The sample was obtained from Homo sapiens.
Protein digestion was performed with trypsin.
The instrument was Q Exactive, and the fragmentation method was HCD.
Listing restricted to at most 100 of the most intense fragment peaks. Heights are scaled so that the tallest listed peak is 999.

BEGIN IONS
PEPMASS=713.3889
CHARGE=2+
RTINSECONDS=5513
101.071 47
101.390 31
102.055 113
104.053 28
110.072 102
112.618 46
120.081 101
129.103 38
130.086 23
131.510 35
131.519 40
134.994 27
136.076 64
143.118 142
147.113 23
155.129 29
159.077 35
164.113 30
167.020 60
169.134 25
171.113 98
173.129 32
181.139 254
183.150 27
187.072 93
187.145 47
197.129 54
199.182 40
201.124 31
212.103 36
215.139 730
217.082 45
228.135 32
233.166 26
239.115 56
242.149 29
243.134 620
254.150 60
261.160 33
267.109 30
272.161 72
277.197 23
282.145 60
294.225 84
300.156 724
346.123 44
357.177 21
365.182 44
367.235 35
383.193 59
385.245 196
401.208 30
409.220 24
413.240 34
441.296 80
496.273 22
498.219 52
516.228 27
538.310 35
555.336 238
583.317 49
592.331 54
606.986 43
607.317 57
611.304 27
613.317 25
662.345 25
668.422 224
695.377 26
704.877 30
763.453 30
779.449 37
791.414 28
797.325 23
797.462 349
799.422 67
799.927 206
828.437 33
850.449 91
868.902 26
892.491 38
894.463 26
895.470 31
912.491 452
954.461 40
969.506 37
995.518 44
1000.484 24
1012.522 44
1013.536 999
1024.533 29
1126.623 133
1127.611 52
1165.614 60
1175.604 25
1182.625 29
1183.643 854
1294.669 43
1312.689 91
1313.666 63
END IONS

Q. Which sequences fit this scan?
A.
1. LEGLTDEINFLR(+6.02) (confident)

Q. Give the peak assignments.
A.
102.055 imm. E
120.081 imm. F
143.118 int GL-28
159.077 int EG-28
164.113 y1-17
171.113 int GL
181.139 y1
187.072 int EG
215.139 a2
217.082 int TD
228.135 int IN
233.166 int FL-28
243.134 b2
261.160 int FL
272.161 a3
277.197 y2-17
282.145 b3-18
294.225 y2
300.156 b3
346.123 int TDE
357.177 int EIN
385.245 a4
413.240 b4
441.296 y3
496.273 b5-18
538.310 y4-17
555.336 y4
583.317 y10-18^2+
592.331 y10^2+
611.304 b6-18
668.422 y5
704.877 prec-17^2+
779.449 y6-18
797.462 y6
895.470 y7-17
912.491 y7
1013.536 y8
1126.623 y9
1183.643 y10
1294.669 y11-18
1312.689 y11

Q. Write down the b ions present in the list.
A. b2, b3 and b4.

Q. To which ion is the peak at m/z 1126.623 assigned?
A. m/z 1126.623 is y9: the last 9 residues (LTDEINFLR), charge 1+.